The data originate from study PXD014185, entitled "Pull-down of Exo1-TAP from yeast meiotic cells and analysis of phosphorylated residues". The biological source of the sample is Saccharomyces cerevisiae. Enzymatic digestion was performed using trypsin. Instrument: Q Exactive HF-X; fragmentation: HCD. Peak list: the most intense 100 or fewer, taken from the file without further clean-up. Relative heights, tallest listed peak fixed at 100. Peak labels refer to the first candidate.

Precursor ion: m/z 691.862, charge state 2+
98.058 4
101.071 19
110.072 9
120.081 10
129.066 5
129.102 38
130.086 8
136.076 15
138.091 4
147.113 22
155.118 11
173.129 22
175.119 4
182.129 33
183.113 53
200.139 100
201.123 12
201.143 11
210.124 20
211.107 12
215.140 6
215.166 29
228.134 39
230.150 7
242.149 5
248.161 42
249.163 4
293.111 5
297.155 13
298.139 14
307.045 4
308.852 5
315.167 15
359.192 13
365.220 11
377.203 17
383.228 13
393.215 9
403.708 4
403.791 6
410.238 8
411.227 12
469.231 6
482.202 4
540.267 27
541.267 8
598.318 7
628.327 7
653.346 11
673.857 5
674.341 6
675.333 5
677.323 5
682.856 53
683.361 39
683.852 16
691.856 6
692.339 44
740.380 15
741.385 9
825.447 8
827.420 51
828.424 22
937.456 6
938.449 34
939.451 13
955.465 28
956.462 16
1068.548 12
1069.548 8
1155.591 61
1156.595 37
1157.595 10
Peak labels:
| m/z | ion |
|---|---|
| 147.113 | y1 +K |
| 248.161 | y2 +T |
| 377.203 | y3 +E |
| 540.267 | y4 +Y |
| 653.346 | y5 +L |
| 740.380 | y6 +S |
| 827.420 | y7 +S |
| 955.465 | y8 +Q |
| 1068.548 | y9 +L |
| 1155.591 | y10 +S |
| 228.134 | b2 +QV |
| 315.167 | b3 +S |
| 129.102 | y1-18 |
| 130.086 | y1-17 |
| 230.150 | y2-18 |
| 359.192 | y3-18 |
| 937.456 | y8-18 |
| 938.449 | y8-17 |
| 469.231 | y8-18^2+ |
| 210.124 | b2-18 |
| 211.107 | b2-17 |
| 297.155 | b3-18 |
| 298.139 | b3-17 |
| 410.238 | b4-18 |
| 411.227 | b4-17 |
| 825.447 | b8-18 |
| 101.071 | a1 |
| 200.139 | a2 |
| 682.856 | parent-18^2+ |
| 173.129 | internal-SL-28 |
| 183.113 | internal-SL-18 |
| 201.123 | internal-SL |
| 242.149 | internal-LQ |
| 293.111 | internal-YE |
| 136.076 | imm. Y |
| 201.143 | a2 isotope |
| 249.163 | y2 isotope |
| 541.267 | y4 isotope |
| 683.361 | parent-18^2+ isotope |
| 741.385 | y6 isotope |
| 828.424 | y7 isotope |
| 939.451 | y8-17 isotope |
| 956.462 | y8 isotope |
| 1069.548 | y9 isotope |
| 1156.595 | y10 isotope |
| 1157.595 | y10 2nd isotope |
Shortlist:
1) QVSLQSSLYETK (prob. 99%)
Modified residues: none
Calculated mass: 1381.7089 Da
Cleavages seen: 10 of 11
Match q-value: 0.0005
Source protein: Zinc-regulated protein 8 (ZRG8, P40021)
Neutral mass: 1381.709 Da
Order not shown by the fragments: Q1-V2